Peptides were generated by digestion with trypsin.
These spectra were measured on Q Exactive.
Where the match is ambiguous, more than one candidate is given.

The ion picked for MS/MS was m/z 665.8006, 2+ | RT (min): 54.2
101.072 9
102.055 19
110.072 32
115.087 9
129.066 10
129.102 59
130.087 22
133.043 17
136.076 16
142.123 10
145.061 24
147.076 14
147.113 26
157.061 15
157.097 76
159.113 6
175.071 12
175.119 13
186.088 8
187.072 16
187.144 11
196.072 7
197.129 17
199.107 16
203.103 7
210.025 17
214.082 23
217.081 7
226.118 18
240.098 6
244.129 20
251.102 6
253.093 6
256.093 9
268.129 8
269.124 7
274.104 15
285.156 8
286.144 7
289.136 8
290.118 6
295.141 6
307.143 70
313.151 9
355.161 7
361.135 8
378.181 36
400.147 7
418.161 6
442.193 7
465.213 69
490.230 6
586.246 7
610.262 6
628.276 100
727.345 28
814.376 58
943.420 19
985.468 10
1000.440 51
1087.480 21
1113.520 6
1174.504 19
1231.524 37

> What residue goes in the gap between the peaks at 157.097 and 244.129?
Difference 87.032, in line with serine (S) (residue mass 87.032).

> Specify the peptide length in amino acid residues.
13 residues.

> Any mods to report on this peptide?
Yes, the peptide carries carbamidomethylation on C12.

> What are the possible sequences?
VGSSGESVYSAC[Carbamidomethyl]K [0.99]

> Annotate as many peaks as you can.
imm E 102.055, a2 129.102, y1-NH3 130.087, imm C(cam) 133.043, imm Y 136.076, internal-GS 145.061, internal-SS-CO 147.076, y1 147.113, internal-SS-H2O 157.061, b2 157.097, internal-SS 175.071, internal-GE 187.072, internal-ES 217.081, b3-H2O 226.118, b3 244.129, internal-YS 251.102, internal-SGE-H2O 256.093, internal-SGE 274.104, y2-H2O 289.136, y2-NH3 290.118, y2 307.143, b4-H2O 313.151, internal-SSGE 361.135, y3 378.181, y4 465.213, b7-H2O 586.246, y5-H2O 610.262, y5 628.276, y6 727.345, y7 814.376, y8 943.420, y9 1000.440, y10 1087.480, y11 1174.504, y12 1231.524

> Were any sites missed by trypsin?
The peptide contains none.

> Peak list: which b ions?
b2 and b3.

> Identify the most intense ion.
m/z 628.276 represents y5, namely the last 5 residues (YSACK), charge 1+.

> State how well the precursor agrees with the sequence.
The deviation from the calculated m/z of 665.8008 is -0.3 ppm.